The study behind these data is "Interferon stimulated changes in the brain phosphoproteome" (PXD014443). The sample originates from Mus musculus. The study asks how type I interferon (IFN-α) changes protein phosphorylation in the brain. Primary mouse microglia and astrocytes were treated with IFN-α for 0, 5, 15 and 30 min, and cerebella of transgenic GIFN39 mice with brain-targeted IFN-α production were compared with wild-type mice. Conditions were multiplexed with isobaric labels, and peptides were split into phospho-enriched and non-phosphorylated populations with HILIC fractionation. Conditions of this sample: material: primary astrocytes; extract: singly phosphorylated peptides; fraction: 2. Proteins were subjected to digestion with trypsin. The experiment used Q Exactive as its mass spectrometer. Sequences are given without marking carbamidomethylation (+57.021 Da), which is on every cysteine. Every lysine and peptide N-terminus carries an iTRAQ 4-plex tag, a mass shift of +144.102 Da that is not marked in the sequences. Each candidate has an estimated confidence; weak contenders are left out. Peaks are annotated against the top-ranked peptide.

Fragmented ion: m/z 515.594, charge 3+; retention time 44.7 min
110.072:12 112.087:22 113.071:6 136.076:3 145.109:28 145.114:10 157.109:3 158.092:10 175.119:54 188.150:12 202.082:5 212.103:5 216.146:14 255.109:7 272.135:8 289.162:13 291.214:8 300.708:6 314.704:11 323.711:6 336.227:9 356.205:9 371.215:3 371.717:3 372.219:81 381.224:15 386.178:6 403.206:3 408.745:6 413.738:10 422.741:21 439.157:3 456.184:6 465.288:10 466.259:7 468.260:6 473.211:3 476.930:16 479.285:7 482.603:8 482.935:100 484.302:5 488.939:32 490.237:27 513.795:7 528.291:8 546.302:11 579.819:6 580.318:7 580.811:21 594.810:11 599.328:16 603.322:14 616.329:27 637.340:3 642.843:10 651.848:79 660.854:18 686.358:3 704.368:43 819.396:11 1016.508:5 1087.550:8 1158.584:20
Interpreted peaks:
112.087 → Imm-R-NH3
145.109 → cleaved tag
157.109 → y1-H2O
158.092 → y1-NH3
175.119 → y1
188.150 → a1
202.082 → SN internal
216.146 → b1
272.135 → y2-NH3
289.162 → y2
314.704 → b4-H3PO4 2+
356.205 → b3-H3PO4
372.219 → b5-H3PO4 2+
386.178 → y3-NH3
403.206 → y3
422.741 → b6-H3PO4 2+
473.211 → y4-NH3
479.285 → b7-H3PO4 2+
482.935 → precursor-H3PO4 3+
490.237 → y4
546.302 → y8 2+
579.819 → b9-H3PO4 2+
580.318 → b9-H3PO4 2+ M+1
580.811 → y9-H3PO4 2+
603.322 → y5
616.329 → y10-H3PO4 2+
686.358 → y6-H2O
704.368 → y6
819.396 → y7
Proposed sequence: AAS(+79.97)KDTISNNR
Estimated probability: 0.99
Mods: phosphorylation on S3 | Elemental formula: C54[13C]6H106N19[15N]2O24P | Calculated mass: 1543.7599 Da | Intensity explained: 60% | Cleavages seen: 9 of 10 | Protein match: E3 ubiquitin-protein ligase TRIP12 (Trip12, G5E870) | Protein positions: 1109-1119 | Stretches of unproven order: A2-S3